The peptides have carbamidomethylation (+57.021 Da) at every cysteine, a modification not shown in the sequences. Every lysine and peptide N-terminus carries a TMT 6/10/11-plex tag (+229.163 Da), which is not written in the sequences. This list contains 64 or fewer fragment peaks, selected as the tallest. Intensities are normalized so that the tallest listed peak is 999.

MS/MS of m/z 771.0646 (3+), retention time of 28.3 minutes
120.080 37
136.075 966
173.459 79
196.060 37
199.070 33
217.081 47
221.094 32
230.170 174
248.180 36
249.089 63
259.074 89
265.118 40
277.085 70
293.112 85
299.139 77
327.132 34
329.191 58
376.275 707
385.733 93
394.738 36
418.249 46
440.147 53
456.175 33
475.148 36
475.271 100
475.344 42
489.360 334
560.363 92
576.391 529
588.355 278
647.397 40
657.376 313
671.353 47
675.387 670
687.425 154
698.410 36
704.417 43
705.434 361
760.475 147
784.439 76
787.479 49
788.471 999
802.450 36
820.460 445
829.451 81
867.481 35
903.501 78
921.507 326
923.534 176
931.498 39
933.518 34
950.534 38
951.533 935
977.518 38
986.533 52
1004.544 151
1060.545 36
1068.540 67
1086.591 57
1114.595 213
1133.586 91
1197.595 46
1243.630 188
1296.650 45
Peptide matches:
- STGISLYYEM[Oxidation]TDESLK - very strong, 99%
Modifications: oxidation on M10
Molecular formula: C96[13C]8H165N19[15N]2O35S
Precursor mass error: +0.6 ppm
Bonds covered: 14 of 15
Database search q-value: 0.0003
Species: Arabidopsis thaliana
Neutral mass: 2310.172 Da
Order taken from the database: S1-T2
Fragment assignments:
  376.275 y(1)
  489.360 y(2)
  576.391 y(3)
  705.434 y(4)
  820.460 y(5)
  921.507 y(6)
  1068.540 y(7)
  1197.595 y(8)
  418.249 b(2)
  475.271 b(3)
  588.355 b(4)
  675.387 b(5)
  788.471 b(6)
  951.533 b(7)
  1114.595 b(8)
  1243.630 b(9)
  687.425 y(4)-H2O
  802.450 y(5)-H2O
  903.501 y(6)-H2O
  1004.544 y(7)-CH4SO
  1133.586 y(8)-CH4SO
  1296.650 y(9)-CH4SO
  657.376 b(5)-H2O
  933.518 b(7)-H2O
  560.363 a(4)
  760.475 a(6)
  923.534 a(7)
  199.070 TD-H2O internal
  217.081 TD internal
  221.094 M[Oxidation]T-CO internal
  249.089 M[Oxidation]T internal
  259.074 EM[Oxidation]-H2O internal
  265.118 YE-CO internal
  277.085 EM[Oxidation] internal
  293.112 YE internal
  299.139 YY-CO internal
  327.132 YY internal
  440.147 YEM[Oxidation] internal
  456.175 YYE internal
  136.075 imm. Y
  230.170 cleaved tag

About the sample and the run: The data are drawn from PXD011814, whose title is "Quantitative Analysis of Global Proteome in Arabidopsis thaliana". In terms of species, the sample is from Arabidopsis thaliana. Experimental condition: material: seedling. The digest was prepared with trypsin. The measurements used Q Exactive as the mass spectrometer and HCD for fragmentation.